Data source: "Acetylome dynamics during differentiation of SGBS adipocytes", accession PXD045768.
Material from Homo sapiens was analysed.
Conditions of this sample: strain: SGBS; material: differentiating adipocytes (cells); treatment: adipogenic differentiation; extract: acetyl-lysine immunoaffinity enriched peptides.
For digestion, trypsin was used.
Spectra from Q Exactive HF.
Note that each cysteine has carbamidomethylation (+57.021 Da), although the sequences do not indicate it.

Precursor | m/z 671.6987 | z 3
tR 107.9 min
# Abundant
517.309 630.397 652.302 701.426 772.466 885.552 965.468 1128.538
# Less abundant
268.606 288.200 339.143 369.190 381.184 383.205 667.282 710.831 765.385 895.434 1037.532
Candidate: SHNLAELEAYLAALTQLR [99%]
Calculated mass: 2012.0691 Da
Backbone bonds with an ion: 10 of 17
Peptide ends: one end was not made by the enzyme
Interpreted peaks: 288.20 (y2+), 517.31 (y4+), 630.40 (y5+), 701.43 (y6+), 772.47 (y7+), 885.55 (y8+), 339.14 (b3+), 652.30 (b6+), 765.39 (b7+), 383.21 (b7++), 965.47 (b9+), 1128.54 (b10+)